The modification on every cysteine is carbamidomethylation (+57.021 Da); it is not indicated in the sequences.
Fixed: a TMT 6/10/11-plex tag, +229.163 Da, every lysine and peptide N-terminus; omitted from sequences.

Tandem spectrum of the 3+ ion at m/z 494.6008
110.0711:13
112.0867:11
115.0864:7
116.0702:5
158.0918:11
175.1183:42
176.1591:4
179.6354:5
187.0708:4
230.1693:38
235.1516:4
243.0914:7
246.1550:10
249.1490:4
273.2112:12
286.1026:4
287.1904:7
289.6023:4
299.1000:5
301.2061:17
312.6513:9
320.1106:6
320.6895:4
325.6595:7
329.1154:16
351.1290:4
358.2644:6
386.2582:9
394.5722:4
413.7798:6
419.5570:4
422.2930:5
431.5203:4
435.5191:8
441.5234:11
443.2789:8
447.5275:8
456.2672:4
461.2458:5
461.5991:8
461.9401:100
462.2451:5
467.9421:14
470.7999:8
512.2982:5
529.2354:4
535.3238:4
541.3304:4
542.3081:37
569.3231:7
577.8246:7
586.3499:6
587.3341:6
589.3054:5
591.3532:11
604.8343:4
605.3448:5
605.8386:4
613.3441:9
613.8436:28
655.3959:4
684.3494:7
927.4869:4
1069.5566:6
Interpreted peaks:
175.12 → y1 +R
246.16 → y2 +A
301.21 → b1 +A
413.78 → b4++ +PAK
470.80 → b5++ +N
535.32 → b6++ +E
158.09 → y1-NH3
320.11 → y5-NH3++
542.31 → y8-H3PO4++
605.34 → b8-H3PO4++
273.21 → a1
461.94 → precursor-H3PO4+++
112.09 → R-NH3 immonium
230.17 → intact tag
Candidate sequences:
#1 APAKNES(ph)AR 0.99
Modifications: phosphorylation on S7
Formula: C54[13C]8H107N16[15N]2O21P
Monoisotopic mass: 1480.7805 Da
Matched intensity: 48%
Source protein: Uncharacterized protein (CHLRE_14g632350v5, A0A2K3CYS9)
Organism: Chlamydomonas reinhardtii
Precursor neutral mass: 1480.781 Da

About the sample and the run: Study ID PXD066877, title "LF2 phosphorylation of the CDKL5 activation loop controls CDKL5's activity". The origin of the sample is Chlamydomonas reinhardtii. Sample conditions: method: TMT 6-plex, Q Exactive Plus. Protease for the digest: trypsin. MS/MS fragmentation: HCD.